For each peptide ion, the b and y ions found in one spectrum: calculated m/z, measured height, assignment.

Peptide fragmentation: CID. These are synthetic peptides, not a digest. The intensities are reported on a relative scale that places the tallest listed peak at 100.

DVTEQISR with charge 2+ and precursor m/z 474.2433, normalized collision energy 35
175.119 <6%> <y1>
215.103 <42%> <b2>
262.151 <19%> <y2>
316.150 <15%> <b3>
367.196 <44%> <y6^2>
375.235 <9%> <y3>
416.730 <12%> <y7^2>
445.193 <9%> <b4>
503.294 <25%> <y4>
573.251 <7%> <b5>
632.336 <17%> <y5>
686.336 <16%> <b6>
733.384 <100%> <y6>
773.368 <7%> <b7>
832.452 <4%> <y7>

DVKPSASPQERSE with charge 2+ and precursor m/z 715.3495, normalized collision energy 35
343.198 <1%> <b3>
391.194 <3%> <y3>
440.250 <1%> <b4>
544.254 <16%> <y10^2>
598.320 <9%> <b6>
608.302 <39%> <y11^2>
657.836 <73%> <y12^2>
685.352 <9%> <b7>
745.348 <9%> <y6>
832.380 <7%> <y7>
903.417 <3%> <y8>
990.449 <5%> <y9>
1039.505 <2%> <b10>
1087.501 <100%> <y10>
1215.596 <1%> <y11>

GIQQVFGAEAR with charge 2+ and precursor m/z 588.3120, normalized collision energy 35
246.156 <7%> <y2>
299.171 <6%> <b3>
375.199 <15%> <y3>
427.230 <5%> <b4>
446.236 <8%> <y4>
503.257 <78%> <y5>
526.298 <52%> <b5>
559.801 <2%> <y10^2>
650.326 <100%> <y6>
673.367 <24%> <b6>
730.388 <7%> <b7>
749.394 <19%> <y7>
801.425 <13%> <b8>
877.453 <23%> <y8>
930.468 <8%> <b9>
1001.505 <4%> <b10>
1005.511 <4%> <y9>

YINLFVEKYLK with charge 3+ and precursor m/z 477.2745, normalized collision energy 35
277.155 <35%> <b2>
390.237 <4%> <y6^2>
391.198 <6%> <b3>
423.260 <6%> <y3>
504.282 <2%> <b4>
551.355 <4%> <y4>
577.334 <100%> <y9^2>
633.876 <62%> <y10^2>
651.350 <4%> <b5>
680.398 <8%> <y5>
779.466 <10%> <y6>
926.535 <13%> <y7>
1007.556 <4%> <b8>